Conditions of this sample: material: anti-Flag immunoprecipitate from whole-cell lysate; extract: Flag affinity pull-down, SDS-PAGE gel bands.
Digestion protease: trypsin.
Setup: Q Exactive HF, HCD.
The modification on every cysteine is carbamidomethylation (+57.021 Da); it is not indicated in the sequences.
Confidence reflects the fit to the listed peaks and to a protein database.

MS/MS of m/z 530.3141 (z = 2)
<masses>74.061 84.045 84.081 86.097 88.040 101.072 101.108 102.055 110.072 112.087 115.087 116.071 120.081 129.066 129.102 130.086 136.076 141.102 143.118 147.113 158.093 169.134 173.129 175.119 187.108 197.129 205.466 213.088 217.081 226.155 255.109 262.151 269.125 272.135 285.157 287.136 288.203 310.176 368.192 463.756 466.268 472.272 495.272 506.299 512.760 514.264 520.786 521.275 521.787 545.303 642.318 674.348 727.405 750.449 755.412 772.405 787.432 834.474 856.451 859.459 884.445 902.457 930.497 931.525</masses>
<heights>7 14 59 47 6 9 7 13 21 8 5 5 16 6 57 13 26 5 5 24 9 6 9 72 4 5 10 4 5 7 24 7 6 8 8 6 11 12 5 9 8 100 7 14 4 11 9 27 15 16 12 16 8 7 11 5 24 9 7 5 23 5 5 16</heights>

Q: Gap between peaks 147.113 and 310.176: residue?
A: Gap: 163.063 | Match: tyrosine (Y) | Residue mass: 163.063

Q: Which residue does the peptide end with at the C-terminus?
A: K, that is, lysine.

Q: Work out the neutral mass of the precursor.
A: Multiplying (m/z − 1.00728) by 2 gives a neutral mass of 1058.614 Da.

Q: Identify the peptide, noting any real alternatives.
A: KPSQLPVYK
Confidence: 99%
Competing matches: none found

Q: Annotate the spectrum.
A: immonium Q-NH3 = 84.045, immonium K-NH3 = 84.081, immonium L/I = 86.097, immonium Q = 101.072, a1 = 101.108, y1-H2O = 129.102, y1-NH3 = 130.086, immonium Y = 136.076, y1 = 147.113, b2 = 226.155, y2 = 310.176, y8(2+) = 466.268, y4 = 506.299, b7 = 750.449, y7 = 834.474, y8 = 931.525

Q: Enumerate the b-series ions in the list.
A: b2 and b7.